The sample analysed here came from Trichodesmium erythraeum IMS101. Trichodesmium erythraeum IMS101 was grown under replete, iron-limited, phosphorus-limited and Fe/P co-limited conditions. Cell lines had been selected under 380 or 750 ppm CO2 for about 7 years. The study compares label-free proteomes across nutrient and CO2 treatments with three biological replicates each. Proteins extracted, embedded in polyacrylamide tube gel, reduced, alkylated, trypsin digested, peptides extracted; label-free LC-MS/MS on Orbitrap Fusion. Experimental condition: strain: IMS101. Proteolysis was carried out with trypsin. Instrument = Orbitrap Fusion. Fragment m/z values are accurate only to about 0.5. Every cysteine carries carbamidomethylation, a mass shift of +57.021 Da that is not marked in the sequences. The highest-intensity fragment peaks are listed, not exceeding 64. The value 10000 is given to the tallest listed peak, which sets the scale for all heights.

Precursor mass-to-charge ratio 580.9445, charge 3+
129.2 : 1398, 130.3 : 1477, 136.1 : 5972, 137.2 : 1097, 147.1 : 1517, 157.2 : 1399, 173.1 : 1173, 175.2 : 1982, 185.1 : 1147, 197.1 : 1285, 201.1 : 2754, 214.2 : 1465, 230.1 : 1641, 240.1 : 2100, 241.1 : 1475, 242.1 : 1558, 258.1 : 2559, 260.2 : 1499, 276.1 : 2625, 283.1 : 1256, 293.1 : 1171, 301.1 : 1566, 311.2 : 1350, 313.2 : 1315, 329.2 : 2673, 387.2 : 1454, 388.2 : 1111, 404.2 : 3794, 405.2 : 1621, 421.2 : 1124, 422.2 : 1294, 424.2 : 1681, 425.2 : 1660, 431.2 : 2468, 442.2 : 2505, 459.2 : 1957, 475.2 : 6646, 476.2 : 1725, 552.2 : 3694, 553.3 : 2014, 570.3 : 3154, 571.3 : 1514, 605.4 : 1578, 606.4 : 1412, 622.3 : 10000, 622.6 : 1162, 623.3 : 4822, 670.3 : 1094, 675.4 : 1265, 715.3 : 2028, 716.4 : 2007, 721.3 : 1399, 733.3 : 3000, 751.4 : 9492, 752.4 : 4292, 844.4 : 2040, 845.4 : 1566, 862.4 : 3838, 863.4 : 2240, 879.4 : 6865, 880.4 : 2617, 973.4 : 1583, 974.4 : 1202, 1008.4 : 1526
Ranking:
1. QLAEQYEQEFAQTR	very high, 99%
Modifications: none; Elemental formula: C75H113N21O27; Error: +0.1 ppm; Share of listed intensity explained: 58%; Order not fixed by the main ion series: Q1-L2
Ion assignments: 175.2 (y_1), 276.1 (y_2), 404.2 (y_3), 475.2 (y_4), 622.3 (y_5), 751.4 (y_6), 879.4 (y_7), 1008.4 (y_8), 242.1 (b_2), 313.2 (b_3), 442.2 (b_4), 570.3 (b_5), 862.4 (b_7), 387.2 (y_3-NH3), 424.2 (b_4-H2O), 552.2 (b_5-H2O), 844.4 (b_7-H2O), 214.2 (a_2), 157.2 (y_1-H2O or b_3(2+)), 733.3 (b_6 or b_12(2+)), 136.1 (imm Y), 476.2 (y_4+i), 571.3 (b_5+i), 752.4 (y_6+i), 863.4 (b_7+i), 880.4 (y_7+i)